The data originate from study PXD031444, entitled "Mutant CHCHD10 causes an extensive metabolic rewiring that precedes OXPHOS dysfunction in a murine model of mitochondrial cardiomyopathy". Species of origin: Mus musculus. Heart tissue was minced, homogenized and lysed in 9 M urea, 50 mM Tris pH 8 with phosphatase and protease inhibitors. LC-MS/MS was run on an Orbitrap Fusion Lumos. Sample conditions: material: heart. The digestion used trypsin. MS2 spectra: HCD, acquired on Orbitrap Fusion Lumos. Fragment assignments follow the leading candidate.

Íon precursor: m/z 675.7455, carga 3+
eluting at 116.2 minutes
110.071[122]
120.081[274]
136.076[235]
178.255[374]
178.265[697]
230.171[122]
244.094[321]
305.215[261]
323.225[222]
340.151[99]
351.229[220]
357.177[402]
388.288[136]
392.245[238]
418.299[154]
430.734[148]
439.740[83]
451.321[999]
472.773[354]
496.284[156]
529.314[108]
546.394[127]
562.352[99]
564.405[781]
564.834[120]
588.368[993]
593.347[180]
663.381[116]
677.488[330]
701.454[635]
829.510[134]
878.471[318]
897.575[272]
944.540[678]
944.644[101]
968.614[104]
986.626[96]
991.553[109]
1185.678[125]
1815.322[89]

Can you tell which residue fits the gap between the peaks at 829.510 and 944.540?
The gap comes to 115.030. The residue that fits is aspartate (D), residue mass 115.027.

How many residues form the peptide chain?
13 residues long.

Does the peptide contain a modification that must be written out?
Reportable modification: yes; a TMTpro tag on the N-terminus and a TMTpro tag on K13.

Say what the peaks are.
ion	m/z
Imm-Y	136.08
internal QD	244.09
intact tag	305.22
internal LQD	357.18
b1	392.25
y1	451.32
y2-18	546.39
y2	564.41
b3	588.37
y3	677.49
b4	701.45
b5	829.51
y5	897.58
b6	944.54
y6	968.61
b9	1185.68

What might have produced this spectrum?
[TMTpro]-SPVLQDIAGYLLK[TMTpro]
Estimated confidence: secure, 99%

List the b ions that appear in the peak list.
b1, b3, b4, b5, b6 and b9.

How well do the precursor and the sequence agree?
theoretical_mz=675.7462; error=-1.0 ppm.

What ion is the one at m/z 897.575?
The ion at m/z 897.575 is y5, corresponding to the last 5 residues (GYLLK), charge 1+.